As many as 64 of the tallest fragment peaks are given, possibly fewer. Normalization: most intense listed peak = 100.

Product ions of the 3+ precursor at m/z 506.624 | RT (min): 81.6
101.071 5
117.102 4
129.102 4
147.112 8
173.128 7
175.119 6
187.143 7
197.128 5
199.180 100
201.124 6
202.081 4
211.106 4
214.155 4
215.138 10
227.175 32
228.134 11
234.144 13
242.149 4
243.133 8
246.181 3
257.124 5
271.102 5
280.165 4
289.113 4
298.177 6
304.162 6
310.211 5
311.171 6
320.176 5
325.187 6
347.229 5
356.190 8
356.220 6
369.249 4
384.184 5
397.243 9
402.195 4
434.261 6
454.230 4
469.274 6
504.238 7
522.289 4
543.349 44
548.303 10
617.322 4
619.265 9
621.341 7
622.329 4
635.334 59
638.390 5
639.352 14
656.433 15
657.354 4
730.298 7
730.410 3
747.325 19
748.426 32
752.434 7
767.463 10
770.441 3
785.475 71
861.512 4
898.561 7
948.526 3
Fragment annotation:
147.112	y1
234.144	y2
347.229	y3
434.261	y4
548.303	y5
635.334	y6
748.426	y7
861.512	y8
948.526	y9
228.134	b2
356.190	b3
469.274	b4
657.354	b6
770.441	b7
129.102	y1-H2O
617.322	y6-H2O
730.410	y7-H2O
211.106	b2-NH3
639.352	b6-H2O
752.434	b7-H2O
271.102	internal SNS-H2O
289.113	internal SNS
402.195	internal LSNS
101.071	imm(Q)
Ranked matches:
1) VQQLTSLLSNSLSK (confidence 99%)
Modifications: none; Formula: C65H116N18O23; Calculated mass: 1516.8461 Da; Intensity explained: 32%; Backbone bonds with an ion: 12 of 13; Precursor neutral mass: 1516.850 Da; Residues the ladder does not order: V1-Q2

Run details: The sample was sourced from Marchantia polymorpha. Sample conditions: run type: fraction series; material: thallus with rhizoids; pooled conditions: Tak-1, Tak-2, Mpfer-1, Mpmri-1; extract: strong cation exchange fractionation; fraction: SCX fraction 7. The proteins underwent trypsin digestion. Peptides were fragmented with HCD and the spectra were recorded on Q Exactive Plus.